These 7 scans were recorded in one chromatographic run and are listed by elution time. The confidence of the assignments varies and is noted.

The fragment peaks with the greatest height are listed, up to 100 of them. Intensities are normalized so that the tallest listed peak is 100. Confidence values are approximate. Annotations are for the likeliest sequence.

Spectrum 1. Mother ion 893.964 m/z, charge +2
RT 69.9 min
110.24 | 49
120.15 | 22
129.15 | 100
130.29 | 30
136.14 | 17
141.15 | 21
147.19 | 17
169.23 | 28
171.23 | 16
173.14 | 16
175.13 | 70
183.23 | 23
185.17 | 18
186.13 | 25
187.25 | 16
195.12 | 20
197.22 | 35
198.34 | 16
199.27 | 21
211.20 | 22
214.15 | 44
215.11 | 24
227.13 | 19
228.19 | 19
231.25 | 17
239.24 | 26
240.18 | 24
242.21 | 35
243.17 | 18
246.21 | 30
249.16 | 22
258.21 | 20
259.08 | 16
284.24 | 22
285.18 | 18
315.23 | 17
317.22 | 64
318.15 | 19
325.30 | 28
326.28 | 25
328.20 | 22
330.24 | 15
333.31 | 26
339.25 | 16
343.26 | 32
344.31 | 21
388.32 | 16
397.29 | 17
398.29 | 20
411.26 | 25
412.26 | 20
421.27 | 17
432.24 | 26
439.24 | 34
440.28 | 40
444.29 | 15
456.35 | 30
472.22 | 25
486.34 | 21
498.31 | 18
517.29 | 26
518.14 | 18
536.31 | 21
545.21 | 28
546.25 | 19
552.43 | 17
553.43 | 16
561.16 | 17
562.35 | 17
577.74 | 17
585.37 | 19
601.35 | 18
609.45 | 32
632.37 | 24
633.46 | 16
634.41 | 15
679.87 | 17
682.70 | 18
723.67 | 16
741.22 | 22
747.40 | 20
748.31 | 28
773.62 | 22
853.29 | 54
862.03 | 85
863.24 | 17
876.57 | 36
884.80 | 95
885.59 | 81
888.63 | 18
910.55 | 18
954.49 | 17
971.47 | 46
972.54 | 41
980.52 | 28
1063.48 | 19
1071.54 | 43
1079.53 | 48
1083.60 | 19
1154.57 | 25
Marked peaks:
m/z 175.13: y1+
m/z 246.21: y2+
m/z 317.22: y3+
m/z 432.24: y4+
m/z 747.40: y7+
m/z 971.47: y9+
m/z 486.34: y9++
m/z 609.45: y11++
m/z 242.21: b2+
m/z 343.26: b3+
m/z 456.35: b4+
m/z 228.19: y2-H2O+
m/z 954.49: y9-NH3+
m/z 325.30: b3-H2O+
m/z 439.24: b4-NH3+
m/z 552.43: b5-NH3+
m/z 214.15: a2+
m/z 315.23: a3+
m/z 884.80: prec-H2O++
m/z 110.24: immonium H
Peptide candidates:
* QLTLLM[Oxidation]VSHSVEDAAR selected as M+1, near certain
Elemental formula: C75H128N22O26S | Calculated monoisotopic mass: 1784.9091 Da | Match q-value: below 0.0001 | Observed mass: 1785.913 Da (M+1 peak) | Order not fixed by the main ion series: Q1-L2, M6-V7, S8-H9, S10-E12

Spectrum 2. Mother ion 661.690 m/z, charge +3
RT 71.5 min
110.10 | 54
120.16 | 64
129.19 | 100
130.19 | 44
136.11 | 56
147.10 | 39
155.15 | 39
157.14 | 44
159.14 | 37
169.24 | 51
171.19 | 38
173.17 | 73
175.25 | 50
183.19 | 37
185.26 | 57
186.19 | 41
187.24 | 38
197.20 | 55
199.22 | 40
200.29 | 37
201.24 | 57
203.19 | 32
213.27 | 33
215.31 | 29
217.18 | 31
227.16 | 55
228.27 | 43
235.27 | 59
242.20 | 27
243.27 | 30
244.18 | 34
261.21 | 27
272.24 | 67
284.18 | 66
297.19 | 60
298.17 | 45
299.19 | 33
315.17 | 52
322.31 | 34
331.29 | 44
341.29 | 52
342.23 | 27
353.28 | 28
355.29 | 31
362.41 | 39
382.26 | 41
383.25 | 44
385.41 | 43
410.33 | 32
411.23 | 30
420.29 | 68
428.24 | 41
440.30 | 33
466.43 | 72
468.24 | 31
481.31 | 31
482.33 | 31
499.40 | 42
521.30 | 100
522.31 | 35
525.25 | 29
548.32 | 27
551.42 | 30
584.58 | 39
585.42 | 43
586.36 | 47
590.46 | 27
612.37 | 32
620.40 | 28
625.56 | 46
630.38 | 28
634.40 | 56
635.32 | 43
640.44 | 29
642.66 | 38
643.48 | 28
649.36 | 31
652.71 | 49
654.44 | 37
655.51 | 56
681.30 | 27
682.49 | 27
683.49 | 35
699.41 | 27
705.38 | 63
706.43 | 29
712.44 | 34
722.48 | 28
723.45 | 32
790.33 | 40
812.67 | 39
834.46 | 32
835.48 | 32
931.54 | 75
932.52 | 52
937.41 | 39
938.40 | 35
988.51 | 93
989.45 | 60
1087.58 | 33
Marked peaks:
m/z 175.25: y1+
m/z 420.29: y4+
m/z 521.30: y5+
m/z 261.21: y5++
m/z 634.40: y6+
m/z 705.38: y7+
m/z 353.28: y7++
m/z 834.46: y8+
m/z 931.54: y9+
m/z 988.51: y10+
m/z 1087.58: y11+
m/z 642.66: y13++
m/z 315.17: b3+
m/z 428.24: b4+
m/z 612.37: b6+
m/z 699.41: b7+
m/z 157.14: y1-H2O+
m/z 681.30: b7-H2O+
m/z 630.38: b13-H2O++
m/z 722.48: b15-H2O++
m/z 173.17: a2+
m/z 655.51: prec-H2O+++
m/z 522.31: y5+ iso1
m/z 706.43: y7+ iso1
m/z 932.52: y9+ iso1
m/z 989.45: y10+ iso1
Peptide candidates:
* EANIAISPVVGPEALTGSTR selected as M+1, near certain
Elemental formula: C85H144N24O30 | Calculated monoisotopic mass: 1981.0480 Da | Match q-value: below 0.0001 | Observed mass: 1982.048 Da (M+1 peak) | Order not fixed by the main ion series: E1-N3, A5-I6, P8-V9, G17-T19

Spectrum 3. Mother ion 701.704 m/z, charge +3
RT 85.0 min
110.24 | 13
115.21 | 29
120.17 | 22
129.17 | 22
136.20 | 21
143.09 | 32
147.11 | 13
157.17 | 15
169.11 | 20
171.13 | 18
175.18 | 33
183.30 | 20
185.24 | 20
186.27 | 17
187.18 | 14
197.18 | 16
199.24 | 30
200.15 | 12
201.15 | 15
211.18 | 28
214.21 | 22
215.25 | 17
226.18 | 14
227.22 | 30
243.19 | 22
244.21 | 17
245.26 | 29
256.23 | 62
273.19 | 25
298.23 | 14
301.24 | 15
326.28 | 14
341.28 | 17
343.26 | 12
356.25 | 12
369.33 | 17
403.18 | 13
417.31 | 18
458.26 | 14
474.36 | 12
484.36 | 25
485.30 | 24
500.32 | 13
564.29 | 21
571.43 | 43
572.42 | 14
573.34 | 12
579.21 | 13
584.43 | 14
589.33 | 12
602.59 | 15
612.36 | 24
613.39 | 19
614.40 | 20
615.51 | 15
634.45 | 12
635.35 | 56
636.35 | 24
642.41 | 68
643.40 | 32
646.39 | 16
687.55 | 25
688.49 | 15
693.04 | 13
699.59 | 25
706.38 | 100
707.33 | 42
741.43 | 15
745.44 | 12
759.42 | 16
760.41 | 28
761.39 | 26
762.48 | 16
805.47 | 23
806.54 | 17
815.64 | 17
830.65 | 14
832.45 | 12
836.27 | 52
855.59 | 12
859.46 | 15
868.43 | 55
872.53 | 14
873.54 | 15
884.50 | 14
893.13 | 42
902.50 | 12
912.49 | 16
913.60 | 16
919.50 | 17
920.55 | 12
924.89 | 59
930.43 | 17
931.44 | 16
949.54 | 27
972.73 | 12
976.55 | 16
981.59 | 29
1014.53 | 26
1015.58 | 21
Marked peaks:
m/z 175.18: y1+
m/z 417.31: y3+
m/z 564.29: y4+
m/z 635.35: y5+
m/z 706.38: y6+
m/z 805.47: y7+
m/z 919.50: y8+
m/z 976.55: y9+
m/z 868.43: y15++
m/z 924.89: y16++
m/z 143.09: b2+
m/z 256.23: b3+
m/z 369.33: b4+
m/z 612.36: b6+
m/z 1014.53: b9+
m/z 699.59: b13++
m/z 157.17: y1-H2O+
m/z 902.50: y8-NH3+
m/z 636.35: y5+ iso1
m/z 707.33: y6+ iso1
m/z 920.55: y8+ iso1
m/z 1015.58: b9+ iso1
Peptide candidates:
* AALISRPW[Trp->Kynurenin]DLGNVAAM[Oxidation]LER, very likely
Elemental formula: C91H151N27O28S | Calculated monoisotopic mass: 2102.0943 Da | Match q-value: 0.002 | Observed mass: 2102.090 Da | Order not fixed by the main ion series: S5-R6, P7-D9, L17-E18

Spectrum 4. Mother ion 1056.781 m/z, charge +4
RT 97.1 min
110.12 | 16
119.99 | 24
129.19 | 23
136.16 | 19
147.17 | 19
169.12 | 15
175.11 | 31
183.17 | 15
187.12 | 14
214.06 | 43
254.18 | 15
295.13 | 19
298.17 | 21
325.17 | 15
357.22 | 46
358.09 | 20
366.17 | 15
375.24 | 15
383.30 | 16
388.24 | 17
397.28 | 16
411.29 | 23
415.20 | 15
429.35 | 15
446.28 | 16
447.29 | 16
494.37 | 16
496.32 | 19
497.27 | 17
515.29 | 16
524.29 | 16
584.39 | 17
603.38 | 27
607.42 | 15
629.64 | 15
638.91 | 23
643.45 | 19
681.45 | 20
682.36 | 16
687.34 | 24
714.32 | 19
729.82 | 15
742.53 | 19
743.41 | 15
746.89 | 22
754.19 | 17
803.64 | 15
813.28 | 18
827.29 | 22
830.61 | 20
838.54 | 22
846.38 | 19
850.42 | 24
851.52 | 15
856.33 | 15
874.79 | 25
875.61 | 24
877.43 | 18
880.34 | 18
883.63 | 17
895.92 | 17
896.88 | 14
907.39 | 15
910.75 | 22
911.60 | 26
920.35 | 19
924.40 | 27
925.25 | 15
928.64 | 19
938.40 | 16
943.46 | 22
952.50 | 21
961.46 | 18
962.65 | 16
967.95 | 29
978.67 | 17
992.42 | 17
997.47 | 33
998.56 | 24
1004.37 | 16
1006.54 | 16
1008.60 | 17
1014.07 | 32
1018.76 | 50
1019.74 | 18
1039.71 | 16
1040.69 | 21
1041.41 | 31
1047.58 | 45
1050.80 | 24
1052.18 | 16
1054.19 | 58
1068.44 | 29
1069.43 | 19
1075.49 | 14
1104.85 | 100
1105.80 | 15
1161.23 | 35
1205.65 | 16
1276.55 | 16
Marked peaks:
m/z 175.11: y1+
m/z 388.24: y3+
m/z 687.34: y6+
m/z 850.42: y7+
m/z 997.47: y8+
m/z 1068.44: y9+
m/z 1205.65: y10+
m/z 603.38: y10++
m/z 1276.55: y11+
m/z 638.91: y11++
m/z 838.54: y16++
m/z 1018.76: y20++
m/z 1054.19: y21++
m/z 1104.85: y22++
m/z 1161.23: y23++
m/z 295.13: b2+
m/z 366.17: b3+
m/z 952.50: b17++
m/z 895.92: b16++ or y17++
m/z 110.12: immonium H
m/z 136.16: immonium Y
m/z 851.52: y7+ iso1
m/z 998.56: y8+ iso1
m/z 1069.43: y9+ iso1
Peptide candidates:
* FM[Oxidation]AQ[Deamidated]MLTHISGDKLVTILTATSGDTGAAVAHAFYGLENVR, toss-up
* FM[Oxidation]AQMLTHISGDKLVTILTATSGDTGAAVAHAFYGLENVR selected as M+1, long shot
Observed mass: 4223.095 Da

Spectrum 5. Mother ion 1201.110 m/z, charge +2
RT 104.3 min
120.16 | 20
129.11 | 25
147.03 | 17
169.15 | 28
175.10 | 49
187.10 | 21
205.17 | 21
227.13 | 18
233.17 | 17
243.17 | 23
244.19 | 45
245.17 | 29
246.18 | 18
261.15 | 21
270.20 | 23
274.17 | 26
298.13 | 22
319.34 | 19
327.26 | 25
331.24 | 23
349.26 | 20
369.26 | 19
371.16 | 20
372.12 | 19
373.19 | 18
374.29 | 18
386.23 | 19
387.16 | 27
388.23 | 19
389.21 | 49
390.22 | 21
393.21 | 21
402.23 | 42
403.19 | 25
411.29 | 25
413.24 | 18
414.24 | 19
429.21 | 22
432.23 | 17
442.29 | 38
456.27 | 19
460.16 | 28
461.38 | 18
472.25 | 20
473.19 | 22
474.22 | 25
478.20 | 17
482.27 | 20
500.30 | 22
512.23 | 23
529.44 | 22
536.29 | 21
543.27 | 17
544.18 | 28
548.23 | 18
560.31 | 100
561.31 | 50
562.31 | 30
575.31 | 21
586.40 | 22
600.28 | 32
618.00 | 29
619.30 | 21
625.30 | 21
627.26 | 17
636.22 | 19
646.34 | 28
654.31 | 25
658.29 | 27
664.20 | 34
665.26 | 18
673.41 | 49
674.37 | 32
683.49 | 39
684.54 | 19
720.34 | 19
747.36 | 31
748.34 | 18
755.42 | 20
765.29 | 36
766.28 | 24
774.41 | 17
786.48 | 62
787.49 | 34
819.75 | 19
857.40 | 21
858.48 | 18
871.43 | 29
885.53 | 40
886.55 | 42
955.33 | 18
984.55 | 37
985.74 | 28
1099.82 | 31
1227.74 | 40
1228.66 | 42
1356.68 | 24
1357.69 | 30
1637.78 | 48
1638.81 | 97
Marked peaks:
m/z 175.10: y1+
m/z 274.17: y2+
m/z 371.16: y3+
m/z 129.11: b2+
m/z 387.16: b4+
m/z 500.30: b5+
m/z 1228.66: b12+
m/z 1356.68: b13+
m/z 857.40: y7-NH3+
m/z 369.26: b4-H2O+
m/z 482.27: b5-H2O+
m/z 472.25: a5+
m/z 543.27: a6+
Peptide candidates:
* AGEELAQESIAEQLGLSRM[Oxidation]PVR selected as M+1, toss-up
* AGEELAQESIAEQ[Deamidated]LGLSRM[Oxidation]PVR, long shot
Observed mass: 2400.205 Da (M+1 peak)

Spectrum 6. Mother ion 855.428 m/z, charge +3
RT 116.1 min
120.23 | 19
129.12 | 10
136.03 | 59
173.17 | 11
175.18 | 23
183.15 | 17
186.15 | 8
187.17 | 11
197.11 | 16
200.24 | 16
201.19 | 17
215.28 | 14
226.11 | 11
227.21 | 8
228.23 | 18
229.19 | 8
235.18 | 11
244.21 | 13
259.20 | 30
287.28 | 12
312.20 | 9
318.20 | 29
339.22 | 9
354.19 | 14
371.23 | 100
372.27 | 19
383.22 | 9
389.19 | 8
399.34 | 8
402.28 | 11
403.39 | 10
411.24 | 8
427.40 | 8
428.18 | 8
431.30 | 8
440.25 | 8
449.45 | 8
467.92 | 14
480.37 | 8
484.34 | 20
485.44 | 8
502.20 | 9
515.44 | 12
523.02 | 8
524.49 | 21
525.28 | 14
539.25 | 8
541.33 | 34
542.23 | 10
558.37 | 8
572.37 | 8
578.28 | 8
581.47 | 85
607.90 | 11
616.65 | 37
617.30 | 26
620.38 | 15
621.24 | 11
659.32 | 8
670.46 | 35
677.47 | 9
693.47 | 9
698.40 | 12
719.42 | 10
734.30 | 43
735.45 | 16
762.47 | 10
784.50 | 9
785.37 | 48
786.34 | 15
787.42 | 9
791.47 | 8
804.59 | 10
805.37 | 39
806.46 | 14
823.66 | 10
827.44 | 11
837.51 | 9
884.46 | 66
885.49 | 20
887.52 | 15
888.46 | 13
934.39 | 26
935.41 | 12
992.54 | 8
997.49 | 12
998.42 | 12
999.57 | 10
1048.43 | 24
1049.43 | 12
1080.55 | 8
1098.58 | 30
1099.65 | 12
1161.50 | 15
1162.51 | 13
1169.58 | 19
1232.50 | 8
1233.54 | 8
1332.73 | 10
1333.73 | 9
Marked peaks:
m/z 175.18: y1+
m/z 402.28: y3+
m/z 515.44: y4+
m/z 734.30: y12++
m/z 784.50: y13++
m/z 884.46: y15++
m/z 934.39: y16++
m/z 1048.43: y18++
m/z 371.23: b3+
m/z 186.15: b3++
m/z 698.40: b6+
m/z 997.49: b9+
m/z 1098.58: b10+
m/z 719.42: b13++
m/z 354.19: b3-NH3+
m/z 1080.55: b10-H2O+
m/z 670.46: a6+ or b12++
m/z 372.27: b3+ iso1
m/z 1099.65: b10+ iso1
Peptide candidates:
* [Delta:H(2)C(2)]-SQEVDLVVTTNQPHSLDC[Carbamidomethyl]LNLR, toss-up
Observed mass: 2563.262 Da

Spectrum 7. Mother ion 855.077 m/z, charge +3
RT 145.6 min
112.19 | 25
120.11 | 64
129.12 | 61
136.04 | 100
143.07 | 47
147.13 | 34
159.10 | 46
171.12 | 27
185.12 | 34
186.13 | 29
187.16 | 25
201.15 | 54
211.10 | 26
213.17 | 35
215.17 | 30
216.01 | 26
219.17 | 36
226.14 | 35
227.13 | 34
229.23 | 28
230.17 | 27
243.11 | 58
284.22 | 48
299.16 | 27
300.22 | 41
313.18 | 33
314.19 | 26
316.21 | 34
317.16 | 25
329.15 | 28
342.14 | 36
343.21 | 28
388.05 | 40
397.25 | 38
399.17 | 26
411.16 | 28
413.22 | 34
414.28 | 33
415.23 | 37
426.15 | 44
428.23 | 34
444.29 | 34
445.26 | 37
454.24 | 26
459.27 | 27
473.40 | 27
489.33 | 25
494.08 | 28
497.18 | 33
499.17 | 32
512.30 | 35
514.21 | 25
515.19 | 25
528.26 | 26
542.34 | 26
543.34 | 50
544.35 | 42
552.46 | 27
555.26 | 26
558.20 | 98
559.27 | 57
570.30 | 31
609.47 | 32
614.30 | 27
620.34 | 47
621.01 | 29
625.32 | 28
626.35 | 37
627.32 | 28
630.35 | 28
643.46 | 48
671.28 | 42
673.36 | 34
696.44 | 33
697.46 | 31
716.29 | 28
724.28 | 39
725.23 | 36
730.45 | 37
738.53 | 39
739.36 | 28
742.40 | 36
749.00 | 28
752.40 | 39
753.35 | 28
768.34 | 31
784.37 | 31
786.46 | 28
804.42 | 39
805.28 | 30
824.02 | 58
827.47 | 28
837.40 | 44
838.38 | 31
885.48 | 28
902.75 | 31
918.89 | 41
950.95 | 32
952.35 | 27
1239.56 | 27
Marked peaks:
m/z 671.28: y5+
m/z 786.46: y6+
m/z 159.10: b2+
m/z 313.18: b4+
m/z 444.29: b5+
m/z 673.36: b13++
m/z 543.34: b6+ or b11++
m/z 120.11: immonium F
Peptide candidates:
* SAPGMVNSVNKLFSQTDDAFMFR selected as M+1, likely
Observed mass: 2562.209 Da (M+1 peak)

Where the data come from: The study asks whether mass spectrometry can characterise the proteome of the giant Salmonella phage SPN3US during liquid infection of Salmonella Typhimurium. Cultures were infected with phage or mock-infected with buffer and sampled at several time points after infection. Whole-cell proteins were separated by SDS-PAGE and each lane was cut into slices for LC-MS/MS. Experimental condition: organism: Salmonella enterica serovar Typhimurium; material: cells; medium: M9CA medium with glucose. Proteolysis: trypsin. The spectra were recorded on Orbitrap Fusion Lumos. The fragment scans are low resolution (about ±0.5 m/z).